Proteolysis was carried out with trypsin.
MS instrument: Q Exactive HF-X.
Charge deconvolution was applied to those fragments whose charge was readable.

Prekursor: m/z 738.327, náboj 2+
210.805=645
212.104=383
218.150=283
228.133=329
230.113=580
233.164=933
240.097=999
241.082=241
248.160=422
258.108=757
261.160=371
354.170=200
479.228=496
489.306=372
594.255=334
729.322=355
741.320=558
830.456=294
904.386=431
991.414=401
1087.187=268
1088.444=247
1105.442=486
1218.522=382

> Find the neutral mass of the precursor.
The value is 1474.639 Da, the product of (m/z − 1.00728) and 2.

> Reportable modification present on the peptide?
Yes, as follows: carbamidomethylation on C10.

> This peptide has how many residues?
A total of 12 residues.

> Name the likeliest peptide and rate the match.
QEINSYFDTC[Carbamidomethyl]AK
Estimated confidence: very strong

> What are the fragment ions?
218.150  y2 +AK
479.228  y4 +TC[Carbamidomethyl]
594.255  y5 +D
741.320  y6 +F
904.386  y7 +Y
991.414  y8 +S
1105.442  y9 +N
258.108  b2 +QE
1088.444  y9-NH3
240.097  b2-H2O
241.082  b2-NH3
354.170  b3-NH3
230.113  a2
729.322  p-H2O 2+
228.133  int. IN

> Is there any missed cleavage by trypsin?
Missed cleavages: none.